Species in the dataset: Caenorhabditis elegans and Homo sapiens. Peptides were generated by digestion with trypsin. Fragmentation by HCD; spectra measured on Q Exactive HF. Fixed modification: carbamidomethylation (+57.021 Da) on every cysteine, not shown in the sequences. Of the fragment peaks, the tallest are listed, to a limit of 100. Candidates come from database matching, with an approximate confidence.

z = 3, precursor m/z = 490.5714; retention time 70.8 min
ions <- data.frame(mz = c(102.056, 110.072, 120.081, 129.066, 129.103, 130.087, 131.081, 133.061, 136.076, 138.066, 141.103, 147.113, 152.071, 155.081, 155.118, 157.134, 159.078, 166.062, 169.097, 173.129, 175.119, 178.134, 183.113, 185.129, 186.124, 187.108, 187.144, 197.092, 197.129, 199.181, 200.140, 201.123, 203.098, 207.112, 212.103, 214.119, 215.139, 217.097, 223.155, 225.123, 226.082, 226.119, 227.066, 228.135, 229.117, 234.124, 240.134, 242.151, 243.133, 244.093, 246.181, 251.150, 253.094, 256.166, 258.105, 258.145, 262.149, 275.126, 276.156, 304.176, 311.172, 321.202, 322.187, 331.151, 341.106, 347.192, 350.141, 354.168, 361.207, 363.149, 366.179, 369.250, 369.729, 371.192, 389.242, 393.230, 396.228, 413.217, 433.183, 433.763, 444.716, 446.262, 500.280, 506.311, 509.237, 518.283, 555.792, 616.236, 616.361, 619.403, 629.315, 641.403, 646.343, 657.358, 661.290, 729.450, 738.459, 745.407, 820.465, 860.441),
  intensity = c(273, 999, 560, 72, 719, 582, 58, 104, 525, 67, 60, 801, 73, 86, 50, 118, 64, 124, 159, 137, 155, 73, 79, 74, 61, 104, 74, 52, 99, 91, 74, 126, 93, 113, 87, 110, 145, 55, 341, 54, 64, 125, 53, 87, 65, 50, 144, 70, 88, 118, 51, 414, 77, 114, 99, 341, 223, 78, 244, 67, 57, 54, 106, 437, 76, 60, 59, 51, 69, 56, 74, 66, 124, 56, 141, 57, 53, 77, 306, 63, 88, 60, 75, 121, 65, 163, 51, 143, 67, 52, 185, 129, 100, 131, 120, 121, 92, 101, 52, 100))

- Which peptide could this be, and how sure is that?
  {"M[+15.9949]PDHLDVQELEK": "99%"}

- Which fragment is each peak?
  [(102.056, "E immonium"), (110.072, "H immonium"), (129.103, "y(1)-H2O"), (130.087, "y(1)-NH3"), (147.113, "y(1)"), (217.097, "a(2)"), (258.145, "y(2)-H2O"), (276.156, "y(2)"), (363.149, "b(6)^2+"), (366.179, "DHL internal"), (371.192, "QEL internal"), (389.242, "y(3)"), (433.183, "b(4)-CH4SO"), (500.280, "y(4)-H2O"), (518.283, "y(4)"), (555.792, "y(9)^2+"), (629.315, "y(5)-NH3"), (646.343, "y(5)"), (661.290, "b(6)-CH4SO"), (745.407, "y(6)"), (860.441, "y(7)")]